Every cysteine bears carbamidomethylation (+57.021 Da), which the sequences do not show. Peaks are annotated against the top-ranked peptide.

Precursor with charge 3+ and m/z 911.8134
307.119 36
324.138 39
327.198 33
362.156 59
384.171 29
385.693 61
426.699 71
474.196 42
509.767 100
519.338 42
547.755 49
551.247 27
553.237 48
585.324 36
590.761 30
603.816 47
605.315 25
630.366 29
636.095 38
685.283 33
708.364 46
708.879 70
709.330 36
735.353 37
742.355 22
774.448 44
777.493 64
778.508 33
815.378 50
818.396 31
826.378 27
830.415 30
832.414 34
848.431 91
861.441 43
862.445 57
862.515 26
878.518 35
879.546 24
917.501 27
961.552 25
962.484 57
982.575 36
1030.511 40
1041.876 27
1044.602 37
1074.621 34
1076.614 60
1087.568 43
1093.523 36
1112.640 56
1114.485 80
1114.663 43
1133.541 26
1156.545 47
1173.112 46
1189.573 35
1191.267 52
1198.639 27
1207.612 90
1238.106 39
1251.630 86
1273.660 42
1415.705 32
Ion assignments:
m/z 474.196: b_4
m/z 603.816: b_10(2+)
m/z 708.364: b_13-H2O(2+)
m/z 777.493: y_6
m/z 878.518: y_7
m/z 962.484: b_8
m/z 1093.523: b_9
m/z 1112.640: y_9
m/z 1173.112: b_21(2+)
m/z 1189.573: b_10-NH3
m/z 1415.705: b_13-H2O
Candidate: NMLDKVNFMIIGGGMAYTFLKELK
P(correct): 0.90
Formula: C125H201N29O33S3; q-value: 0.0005; From protein: Phosphoglycerate kinase 2 (Pgk2, P09041); Residues: 226-249; Residues whose order the peaks leave open: N1-D4, K5-F8, I11-M15, A16-Y17, F19-K21, E22-K24

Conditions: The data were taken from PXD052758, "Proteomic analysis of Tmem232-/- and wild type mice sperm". Sample from Mus musculus. Recorded for this sample: material: sperm from caudal epididymis; time: 8 weeks old; multiplexed genotypes: Tmem232 knockout and wild type. For digestion, trypsin was used. The spectra were recorded on timsTOF Pro. Note that fragments of known charge are reported as if singly charged.